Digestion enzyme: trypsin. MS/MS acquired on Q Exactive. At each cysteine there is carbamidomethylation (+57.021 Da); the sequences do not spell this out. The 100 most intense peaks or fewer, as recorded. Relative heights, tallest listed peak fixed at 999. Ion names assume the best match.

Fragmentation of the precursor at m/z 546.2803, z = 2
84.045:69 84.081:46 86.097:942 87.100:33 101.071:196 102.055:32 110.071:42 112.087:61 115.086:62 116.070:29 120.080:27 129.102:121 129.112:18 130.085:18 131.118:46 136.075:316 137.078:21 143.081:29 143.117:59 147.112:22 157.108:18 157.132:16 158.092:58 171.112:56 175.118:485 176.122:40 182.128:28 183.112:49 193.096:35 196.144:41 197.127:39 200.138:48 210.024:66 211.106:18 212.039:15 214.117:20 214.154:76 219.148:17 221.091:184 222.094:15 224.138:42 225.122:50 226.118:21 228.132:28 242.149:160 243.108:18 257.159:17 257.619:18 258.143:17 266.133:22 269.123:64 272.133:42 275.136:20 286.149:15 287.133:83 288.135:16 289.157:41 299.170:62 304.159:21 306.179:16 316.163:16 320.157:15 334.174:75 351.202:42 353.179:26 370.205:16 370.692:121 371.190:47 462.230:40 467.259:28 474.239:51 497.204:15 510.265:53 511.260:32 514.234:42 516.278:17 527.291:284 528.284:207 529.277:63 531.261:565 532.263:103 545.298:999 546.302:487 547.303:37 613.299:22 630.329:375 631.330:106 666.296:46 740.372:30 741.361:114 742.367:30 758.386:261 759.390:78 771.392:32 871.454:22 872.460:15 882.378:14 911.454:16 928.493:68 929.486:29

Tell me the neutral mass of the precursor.
1090.546 Da, from (m/z − 1.00728) × 2.

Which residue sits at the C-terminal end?
R = arginine.

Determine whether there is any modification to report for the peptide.
No, nothing to report.

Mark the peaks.
175.118 [y(1) +R] | 289.157 [y(2) +N] | 474.239 [y(4) +GQ] | 531.261 [y(5) +G] | 266.133 [y(5)++] | 630.329 [y(6) +V] | 758.386 [y(7) +Q] | 928.493 [y(9) +GI] | 221.091 [b(2) +YG] | 334.174 [b(3) +I] | 462.230 [b(4) +Q] | 157.108 [y(1)-H2O] | 158.092 [y(1)-NH3] | 272.133 [y(2)-NH3] | 514.234 [y(5)-NH3] | 257.619 [y(5)-NH3++] | 613.299 [y(6)-NH3] | 741.361 [y(7)-NH3] | 316.163 [b(3)-H2O] | 193.096 [a(2)] | 306.179 [a(3)] | 143.117 [int GI-CO] | 171.112 [int GI] | 200.138 [int QV-CO] | 214.117 [int VGG] | 214.154 [int IQ-CO] | 228.132 [int QV] | 242.149 [int IQ] | 243.108 [int QN] | 299.170 [int GIQ] | 84.045 [immonium Q-NH3] | 86.097 [immonium L/I] | 101.071 [immonium Q] | 112.087 [immonium R-NH3] | 129.112 [immonium R] | 136.075 [immonium Y] | 87.100 [immonium L/I iso1] | 137.078 [immonium Y iso1] | 176.122 [y(1) iso1] | 222.094 [b(2) iso1] | 532.263 [y(5) iso1] | 631.330 [y(6) iso1] | 742.367 [y(7)-NH3 iso1] | 759.390 [y(7) iso1]

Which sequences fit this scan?
1) YGIQVGGQNR | 99%